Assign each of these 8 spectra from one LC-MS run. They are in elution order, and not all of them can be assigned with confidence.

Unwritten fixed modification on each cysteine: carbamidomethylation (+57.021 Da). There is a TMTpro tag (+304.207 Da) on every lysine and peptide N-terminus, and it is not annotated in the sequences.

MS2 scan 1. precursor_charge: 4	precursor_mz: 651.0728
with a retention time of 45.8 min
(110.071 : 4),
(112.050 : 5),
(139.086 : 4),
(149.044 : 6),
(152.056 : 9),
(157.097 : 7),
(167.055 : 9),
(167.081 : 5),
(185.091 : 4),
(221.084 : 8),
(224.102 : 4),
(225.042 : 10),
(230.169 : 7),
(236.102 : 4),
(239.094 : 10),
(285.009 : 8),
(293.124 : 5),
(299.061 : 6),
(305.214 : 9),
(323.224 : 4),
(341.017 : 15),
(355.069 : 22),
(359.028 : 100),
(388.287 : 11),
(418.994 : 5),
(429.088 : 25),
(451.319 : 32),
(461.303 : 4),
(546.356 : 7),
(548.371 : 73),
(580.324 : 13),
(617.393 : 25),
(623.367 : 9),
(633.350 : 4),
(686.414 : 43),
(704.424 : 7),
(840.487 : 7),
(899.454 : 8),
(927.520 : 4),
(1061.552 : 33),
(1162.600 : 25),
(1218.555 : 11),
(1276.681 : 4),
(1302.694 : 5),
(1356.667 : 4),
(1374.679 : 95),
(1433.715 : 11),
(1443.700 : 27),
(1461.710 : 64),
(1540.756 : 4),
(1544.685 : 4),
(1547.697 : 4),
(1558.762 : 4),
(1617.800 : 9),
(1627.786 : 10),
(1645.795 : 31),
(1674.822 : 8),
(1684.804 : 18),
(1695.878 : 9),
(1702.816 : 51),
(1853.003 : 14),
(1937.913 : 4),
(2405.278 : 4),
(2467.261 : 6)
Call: TASRPEDTPDSPSGPSS(+79.97)PK
Chance of being right: 95%
Other candidates: none in contention
Peaks accounted for:
451.319: y1
548.371: y2
899.454: y5
1061.552: b7
1162.600: b8
1374.679: b10
1461.710: b11
1558.762: b12
1645.795: b13
1702.816: b14
617.393: y3-98
704.424: y4-98
1356.667: b10-18
1443.700: b11-18
1540.756: b12-18
1627.786: b13-18
1684.804: b14-18
1433.715: a11
1617.800: a13
1674.822: a14
157.097: int(SP-28)
167.081: int(SP-18)
185.091: int(SP)
305.214: whole tag

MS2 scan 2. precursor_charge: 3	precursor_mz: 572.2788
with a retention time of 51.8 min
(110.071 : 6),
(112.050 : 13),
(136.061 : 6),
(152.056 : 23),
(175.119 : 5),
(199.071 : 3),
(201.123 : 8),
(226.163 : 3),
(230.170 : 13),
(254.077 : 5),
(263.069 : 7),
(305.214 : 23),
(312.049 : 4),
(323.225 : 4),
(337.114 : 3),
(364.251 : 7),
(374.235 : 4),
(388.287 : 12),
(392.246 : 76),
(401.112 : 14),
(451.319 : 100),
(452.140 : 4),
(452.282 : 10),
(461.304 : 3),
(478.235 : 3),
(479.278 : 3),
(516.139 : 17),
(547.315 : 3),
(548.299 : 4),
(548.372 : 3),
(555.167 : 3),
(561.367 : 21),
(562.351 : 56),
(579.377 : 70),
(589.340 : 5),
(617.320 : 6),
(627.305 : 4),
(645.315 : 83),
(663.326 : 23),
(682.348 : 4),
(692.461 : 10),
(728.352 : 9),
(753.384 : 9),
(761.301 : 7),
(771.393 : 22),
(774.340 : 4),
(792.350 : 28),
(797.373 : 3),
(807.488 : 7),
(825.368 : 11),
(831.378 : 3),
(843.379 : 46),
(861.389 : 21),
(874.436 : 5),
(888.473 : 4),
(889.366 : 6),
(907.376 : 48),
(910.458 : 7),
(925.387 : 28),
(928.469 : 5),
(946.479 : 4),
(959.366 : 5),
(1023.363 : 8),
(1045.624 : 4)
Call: SSS(+79.97)DM(+15.99)DLQK
Chance of being right: 95%
Other candidates: none in contention
Peaks accounted for:
451.319: y1
226.163: y1^2
579.377: y2
692.461: y3
807.488: y4
392.246: b1
479.278: b2
761.301: b4
1023.363: b6
561.367: y2-18
562.351: y2-17
548.299: b3-98
663.326: b4-98
925.387: b6-98
959.366: b6-64
364.251: a1
263.069: int(DM(+15.99))
305.214: whole tag

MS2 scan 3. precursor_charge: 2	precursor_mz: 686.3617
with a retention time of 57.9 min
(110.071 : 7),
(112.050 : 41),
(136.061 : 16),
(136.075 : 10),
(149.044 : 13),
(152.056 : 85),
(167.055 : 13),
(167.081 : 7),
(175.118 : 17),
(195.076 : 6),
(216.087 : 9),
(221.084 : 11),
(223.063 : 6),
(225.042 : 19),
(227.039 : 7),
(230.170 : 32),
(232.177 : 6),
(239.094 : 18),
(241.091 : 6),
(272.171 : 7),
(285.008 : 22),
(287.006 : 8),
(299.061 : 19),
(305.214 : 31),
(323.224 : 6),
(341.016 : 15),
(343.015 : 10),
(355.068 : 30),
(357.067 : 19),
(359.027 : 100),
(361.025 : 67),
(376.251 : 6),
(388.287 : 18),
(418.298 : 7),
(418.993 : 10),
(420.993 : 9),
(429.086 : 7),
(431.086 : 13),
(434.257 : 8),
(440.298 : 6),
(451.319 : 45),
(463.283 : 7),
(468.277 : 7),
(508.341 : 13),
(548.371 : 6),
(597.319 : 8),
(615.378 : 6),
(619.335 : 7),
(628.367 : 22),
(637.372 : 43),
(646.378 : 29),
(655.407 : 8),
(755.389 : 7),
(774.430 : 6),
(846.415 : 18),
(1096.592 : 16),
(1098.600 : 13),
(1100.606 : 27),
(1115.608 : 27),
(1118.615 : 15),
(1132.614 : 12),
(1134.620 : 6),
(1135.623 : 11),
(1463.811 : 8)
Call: GTS(+79.97)SFGK
Chance of being right: 50%
Other candidates: GTSS(+79.97)FGK 40%
Peaks accounted for under the best match:
451.319: y1
508.341: y2
655.407: y3
463.283: b2
619.335: b4-98
637.372: precursor-98^2
305.214: whole tag

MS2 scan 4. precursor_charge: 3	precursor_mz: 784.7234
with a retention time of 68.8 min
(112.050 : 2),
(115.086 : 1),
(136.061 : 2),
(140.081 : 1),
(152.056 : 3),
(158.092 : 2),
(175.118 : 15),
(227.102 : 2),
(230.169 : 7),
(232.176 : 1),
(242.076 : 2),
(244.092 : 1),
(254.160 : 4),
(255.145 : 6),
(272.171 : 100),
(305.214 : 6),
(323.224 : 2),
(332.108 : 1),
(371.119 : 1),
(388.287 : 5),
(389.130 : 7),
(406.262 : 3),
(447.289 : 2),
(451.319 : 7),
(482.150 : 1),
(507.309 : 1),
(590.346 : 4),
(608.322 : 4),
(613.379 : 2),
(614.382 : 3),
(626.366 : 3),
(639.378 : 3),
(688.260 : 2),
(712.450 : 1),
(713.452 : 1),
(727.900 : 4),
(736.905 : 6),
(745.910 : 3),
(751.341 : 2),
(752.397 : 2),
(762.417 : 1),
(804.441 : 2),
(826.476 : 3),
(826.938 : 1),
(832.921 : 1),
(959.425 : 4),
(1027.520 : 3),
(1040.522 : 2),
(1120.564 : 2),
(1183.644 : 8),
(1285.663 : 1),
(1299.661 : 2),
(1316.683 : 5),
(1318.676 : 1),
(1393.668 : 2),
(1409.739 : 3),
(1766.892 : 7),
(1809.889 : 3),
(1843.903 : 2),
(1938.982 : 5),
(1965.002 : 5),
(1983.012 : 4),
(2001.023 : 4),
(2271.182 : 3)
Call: TTT(+79.97)WSKPTMQDDPR
Chance of being right: 75%
Other candidates: TT(+79.97)TWSKPTMQDDPR 15%; TTTWS(+79.97)KPTMQDDPR 5%
Peaks accounted for under the best match:
175.118: y1
272.171: y2
959.425: y8
832.921: y11^2
406.262: b1
507.309: b2
158.092: y1-17
254.160: y2-18
255.145: y2-17
590.346: b3-98
1983.012: b12-98
244.092: int(QD)
688.260: int(PTMQDD)
305.214: whole tag

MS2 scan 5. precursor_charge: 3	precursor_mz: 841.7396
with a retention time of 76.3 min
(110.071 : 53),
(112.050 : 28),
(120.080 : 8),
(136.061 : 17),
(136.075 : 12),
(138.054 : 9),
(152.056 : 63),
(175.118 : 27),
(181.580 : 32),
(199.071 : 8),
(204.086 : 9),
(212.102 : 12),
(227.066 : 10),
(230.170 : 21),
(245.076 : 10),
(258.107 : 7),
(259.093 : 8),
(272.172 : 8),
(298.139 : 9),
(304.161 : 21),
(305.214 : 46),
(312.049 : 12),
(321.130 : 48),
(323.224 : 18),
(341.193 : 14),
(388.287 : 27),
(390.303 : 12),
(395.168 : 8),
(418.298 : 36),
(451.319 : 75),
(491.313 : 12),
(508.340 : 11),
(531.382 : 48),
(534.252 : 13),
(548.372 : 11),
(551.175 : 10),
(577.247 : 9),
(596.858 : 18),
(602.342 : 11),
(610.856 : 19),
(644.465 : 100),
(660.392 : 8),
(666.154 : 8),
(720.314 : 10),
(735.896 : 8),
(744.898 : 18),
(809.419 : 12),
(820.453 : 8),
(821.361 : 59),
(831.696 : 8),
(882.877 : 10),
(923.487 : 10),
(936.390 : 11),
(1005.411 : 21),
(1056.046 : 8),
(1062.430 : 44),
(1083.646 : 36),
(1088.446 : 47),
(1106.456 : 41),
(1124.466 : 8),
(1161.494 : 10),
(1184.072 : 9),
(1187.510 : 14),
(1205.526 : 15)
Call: ILLPNNNHVTS(+79.97)DTGETEER
Chance of being right: 95%
Other candidates: none in contention
Peaks accounted for:
175.118: y1
304.161: y2
534.252: y4
720.314: y6
821.361: y7
936.390: y8
418.298: b1
531.382: b2
644.465: b3
1083.646: b7
610.856: b8^2
660.392: b9^2
1005.411: y9-98
1106.456: y10-98
1205.526: y11-98
602.342: b8-17^2
390.303: a1
212.102: int(PN)
259.093: int(EE)
577.247: int(PNNNH)
110.071: H immonium
305.214: whole tag

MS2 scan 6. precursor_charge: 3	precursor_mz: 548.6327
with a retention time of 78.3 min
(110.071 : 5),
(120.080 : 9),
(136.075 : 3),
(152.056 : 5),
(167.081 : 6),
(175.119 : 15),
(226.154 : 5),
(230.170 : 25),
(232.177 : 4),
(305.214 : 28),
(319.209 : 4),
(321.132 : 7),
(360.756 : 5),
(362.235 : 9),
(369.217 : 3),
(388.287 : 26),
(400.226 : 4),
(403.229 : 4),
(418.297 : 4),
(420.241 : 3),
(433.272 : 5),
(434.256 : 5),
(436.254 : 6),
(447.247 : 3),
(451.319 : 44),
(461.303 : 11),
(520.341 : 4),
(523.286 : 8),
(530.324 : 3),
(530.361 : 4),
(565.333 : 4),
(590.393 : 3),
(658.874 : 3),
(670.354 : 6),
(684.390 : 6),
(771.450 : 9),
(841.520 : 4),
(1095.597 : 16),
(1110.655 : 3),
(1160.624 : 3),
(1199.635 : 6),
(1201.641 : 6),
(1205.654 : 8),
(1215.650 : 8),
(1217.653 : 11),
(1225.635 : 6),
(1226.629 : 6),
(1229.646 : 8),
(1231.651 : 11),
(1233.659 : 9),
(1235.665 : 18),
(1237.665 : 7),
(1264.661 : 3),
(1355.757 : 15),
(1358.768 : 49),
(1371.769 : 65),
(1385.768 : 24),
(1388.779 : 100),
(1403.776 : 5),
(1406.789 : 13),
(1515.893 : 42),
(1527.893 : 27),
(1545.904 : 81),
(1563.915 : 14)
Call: MSFSS(+79.97)LKR
Chance of being right: 50%
Other candidates: MSFS(+79.97)SLKR 40%
Peaks accounted for under the best match:
175.119: y1
360.756: y3^2
436.254: b1
523.286: b2
670.354: b3
590.393: y2-17
1110.655: y7-98
120.080: F immonium
305.214: whole tag

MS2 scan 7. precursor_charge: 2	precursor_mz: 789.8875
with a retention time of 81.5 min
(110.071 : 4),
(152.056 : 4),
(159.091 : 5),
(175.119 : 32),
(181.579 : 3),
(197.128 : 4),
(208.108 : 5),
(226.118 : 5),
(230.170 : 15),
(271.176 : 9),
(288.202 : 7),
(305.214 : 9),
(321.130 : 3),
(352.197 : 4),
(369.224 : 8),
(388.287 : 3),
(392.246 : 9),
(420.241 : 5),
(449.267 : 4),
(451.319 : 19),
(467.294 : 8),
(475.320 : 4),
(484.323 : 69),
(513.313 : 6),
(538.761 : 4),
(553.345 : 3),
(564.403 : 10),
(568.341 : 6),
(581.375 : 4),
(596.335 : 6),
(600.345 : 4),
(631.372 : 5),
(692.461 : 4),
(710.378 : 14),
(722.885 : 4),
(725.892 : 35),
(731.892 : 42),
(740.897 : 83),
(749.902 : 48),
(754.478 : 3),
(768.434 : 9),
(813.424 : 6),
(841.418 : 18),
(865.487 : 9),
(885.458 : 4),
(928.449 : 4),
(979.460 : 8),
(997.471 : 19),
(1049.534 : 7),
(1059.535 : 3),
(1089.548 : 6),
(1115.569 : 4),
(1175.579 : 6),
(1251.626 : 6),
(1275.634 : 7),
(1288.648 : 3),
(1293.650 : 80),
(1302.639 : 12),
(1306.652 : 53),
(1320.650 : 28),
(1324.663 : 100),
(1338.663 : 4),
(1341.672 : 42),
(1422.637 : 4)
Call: SGFGGMSS(+79.97)PVIR
Chance of being right: 99%
Other candidates: none in contention
Peaks accounted for:
175.119: y1
288.202: y2
484.323: y4
392.246: b1
449.267: b2
596.335: b3
710.378: b5
841.418: b6
928.449: b7
271.176: y2-17
467.294: y4-17
553.345: y5-98
885.458: y9-98
1089.548: y11-98
997.471: b8-98
568.341: a3
813.424: a6
740.897: precursor-98^2
305.214: whole tag

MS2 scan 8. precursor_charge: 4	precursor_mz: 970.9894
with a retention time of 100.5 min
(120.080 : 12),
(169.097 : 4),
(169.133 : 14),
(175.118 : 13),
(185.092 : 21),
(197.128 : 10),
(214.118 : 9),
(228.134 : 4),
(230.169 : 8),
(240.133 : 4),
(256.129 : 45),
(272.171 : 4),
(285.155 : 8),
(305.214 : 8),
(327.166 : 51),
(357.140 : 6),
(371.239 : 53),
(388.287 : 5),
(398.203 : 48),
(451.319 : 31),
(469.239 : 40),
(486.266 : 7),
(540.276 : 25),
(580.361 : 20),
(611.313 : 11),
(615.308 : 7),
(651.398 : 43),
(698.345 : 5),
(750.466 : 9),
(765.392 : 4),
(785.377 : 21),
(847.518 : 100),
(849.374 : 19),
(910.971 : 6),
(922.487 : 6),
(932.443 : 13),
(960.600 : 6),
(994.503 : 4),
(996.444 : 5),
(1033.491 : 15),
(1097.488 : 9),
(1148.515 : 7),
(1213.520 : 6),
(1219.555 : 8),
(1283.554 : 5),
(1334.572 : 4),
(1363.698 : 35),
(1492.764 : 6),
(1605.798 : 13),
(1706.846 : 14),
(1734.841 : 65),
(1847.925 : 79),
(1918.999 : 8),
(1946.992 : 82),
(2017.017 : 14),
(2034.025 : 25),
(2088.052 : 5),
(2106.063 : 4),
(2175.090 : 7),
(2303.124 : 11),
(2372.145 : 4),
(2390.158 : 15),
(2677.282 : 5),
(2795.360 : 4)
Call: TTEELDRVDQNELVS(+79.97)ASESQTGFLPVAEK
Chance of being right: 75%
Other candidates: TTEELDRVDQNELVSAS(+79.97)ESQTGFLPVAEK 10%; TTEELDRVDQNELVSASES(+79.97)QTGFLPVAEK 5%; TTEELDRVDQNELVSASESQT(+79.97)GFLPVAEK 5%
Peaks accounted for under the best match:
451.319: y1
580.361: y2
651.398: y3
750.466: y4
847.518: y5
960.600: y6
2390.158: y19
765.392: b4
1363.698: b9
1605.798: b11
1734.841: b12
1847.925: b13
1946.992: b14
2372.145: y19-18
2303.124: b18-98
1706.846: a12
1918.999: a14
169.133: int(PV-28)
197.128: int(PV)
120.080: F immonium
305.214: whole tag

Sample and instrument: The sample analysed here came from Mus musculus. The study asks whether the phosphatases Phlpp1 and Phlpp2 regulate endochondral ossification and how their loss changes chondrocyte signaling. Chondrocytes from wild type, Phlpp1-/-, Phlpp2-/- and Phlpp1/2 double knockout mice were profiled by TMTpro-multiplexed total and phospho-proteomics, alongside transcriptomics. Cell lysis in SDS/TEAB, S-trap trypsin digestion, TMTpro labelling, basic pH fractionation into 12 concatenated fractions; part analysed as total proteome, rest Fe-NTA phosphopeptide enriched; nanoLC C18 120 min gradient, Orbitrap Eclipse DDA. Protein cleavage by trypsin.